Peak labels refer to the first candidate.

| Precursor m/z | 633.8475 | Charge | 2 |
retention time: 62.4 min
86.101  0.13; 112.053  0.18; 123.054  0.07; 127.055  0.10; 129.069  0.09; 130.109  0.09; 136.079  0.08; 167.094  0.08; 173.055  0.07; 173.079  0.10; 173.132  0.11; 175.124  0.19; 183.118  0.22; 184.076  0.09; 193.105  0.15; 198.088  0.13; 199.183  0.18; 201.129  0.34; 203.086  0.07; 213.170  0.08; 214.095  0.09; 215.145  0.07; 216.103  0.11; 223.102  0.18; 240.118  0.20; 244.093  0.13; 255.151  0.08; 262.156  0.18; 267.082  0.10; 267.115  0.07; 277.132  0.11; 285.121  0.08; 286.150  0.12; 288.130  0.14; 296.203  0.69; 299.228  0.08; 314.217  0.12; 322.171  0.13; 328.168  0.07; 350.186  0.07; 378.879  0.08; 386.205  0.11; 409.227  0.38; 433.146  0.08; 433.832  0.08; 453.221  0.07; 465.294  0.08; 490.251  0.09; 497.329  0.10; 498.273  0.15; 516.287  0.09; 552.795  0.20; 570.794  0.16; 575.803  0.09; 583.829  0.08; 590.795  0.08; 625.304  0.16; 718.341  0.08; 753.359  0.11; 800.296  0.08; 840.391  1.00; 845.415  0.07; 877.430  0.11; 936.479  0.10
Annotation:
ion	m/z
y1	175.124
y3	409.227
y5	625.304
y6	753.359
y7	840.391
b2	201.129
b3	314.217
y8-NH3	936.479
b2-H2O	183.118
b3-H2O	296.203
a1	86.101
a2	173.132
imm Y	136.079
Peptide candidates:
1. LSLISQTDAYR	high
Calculated monoisotopic mass: 1265.6616 Da | Share of listed intensity explained: 40% | Cleavages seen: 7 of 10 | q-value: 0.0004 | Observed mass: 1265.680 Da | Stretches of unproven order: L1-S2, T7-D8, A9-Y10

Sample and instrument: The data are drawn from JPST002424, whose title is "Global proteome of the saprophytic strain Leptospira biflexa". The study catalogues the global proteome of the saprophytic spirochete Leptospira biflexa serovar Patoc strain Patoc 1 (Paris). It compares the proteome with that of pathogenic Leptospira interrogans by orthology analysis. The runs are gel sections of SDS-PAGE lanes of L. biflexa protein samples. Conditions of this sample: organism: Leptospira biflexa; strain: serovar Patoc strain Patoc 1 (Paris); fraction: gel section 9. Digestion enzyme: trypsin. Instrument: Q Exactive.